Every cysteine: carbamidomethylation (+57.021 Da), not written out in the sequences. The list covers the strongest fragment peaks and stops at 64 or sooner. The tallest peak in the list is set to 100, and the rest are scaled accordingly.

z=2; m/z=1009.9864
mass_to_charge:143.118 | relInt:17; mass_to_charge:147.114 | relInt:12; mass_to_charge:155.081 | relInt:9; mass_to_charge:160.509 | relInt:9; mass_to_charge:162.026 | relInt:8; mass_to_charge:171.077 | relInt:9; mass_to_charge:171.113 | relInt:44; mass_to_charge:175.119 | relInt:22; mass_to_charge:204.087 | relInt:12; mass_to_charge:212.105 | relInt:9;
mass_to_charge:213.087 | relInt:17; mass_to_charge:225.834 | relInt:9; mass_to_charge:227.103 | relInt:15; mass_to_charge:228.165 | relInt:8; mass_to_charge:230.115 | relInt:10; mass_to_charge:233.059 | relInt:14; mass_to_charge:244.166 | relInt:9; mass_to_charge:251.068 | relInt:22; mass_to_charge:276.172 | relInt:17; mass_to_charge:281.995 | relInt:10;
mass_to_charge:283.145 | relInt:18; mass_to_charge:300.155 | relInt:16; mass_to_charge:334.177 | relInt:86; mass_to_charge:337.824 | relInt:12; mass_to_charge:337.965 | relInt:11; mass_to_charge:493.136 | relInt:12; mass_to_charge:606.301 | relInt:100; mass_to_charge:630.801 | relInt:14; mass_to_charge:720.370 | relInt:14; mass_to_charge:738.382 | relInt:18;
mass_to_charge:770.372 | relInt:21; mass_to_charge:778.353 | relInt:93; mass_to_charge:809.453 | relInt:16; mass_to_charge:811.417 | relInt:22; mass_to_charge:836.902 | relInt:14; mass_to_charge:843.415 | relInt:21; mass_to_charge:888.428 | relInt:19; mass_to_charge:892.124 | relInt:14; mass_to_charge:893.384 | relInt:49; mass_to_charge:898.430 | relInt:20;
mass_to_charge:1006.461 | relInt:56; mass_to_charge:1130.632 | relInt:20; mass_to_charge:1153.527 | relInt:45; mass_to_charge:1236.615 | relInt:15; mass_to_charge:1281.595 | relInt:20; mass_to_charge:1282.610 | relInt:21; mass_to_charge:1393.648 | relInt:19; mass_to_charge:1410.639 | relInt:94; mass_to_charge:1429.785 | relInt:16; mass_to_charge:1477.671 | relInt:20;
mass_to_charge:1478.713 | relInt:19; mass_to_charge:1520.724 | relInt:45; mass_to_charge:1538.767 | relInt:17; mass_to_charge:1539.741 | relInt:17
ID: AVYFKEQFLDGDGWTSR
How sure: near certain
Mods: none
Calculated mass: 2017.9534 Da
Taxon: Homo sapiens
Annotation: 143.118 is a2 | 171.113 is b2 | 175.119 is y1 | 276.172 is internal FK | 334.177 is b3 | 606.301 is y5 | 720.370 is b6-H2O | 738.382 is b6 | 778.353 is y7 | 843.415 is y14^2 | 893.384 is y8 | 1006.461 is y9 | 1153.527 is y10 | 1281.595 is y11 | 1282.610 is y11 iso1 | 1410.639 is y12 | 1520.724 is y13-H2O

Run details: The biological material was derived from Homo sapiens. Fragmentation technique: HCD.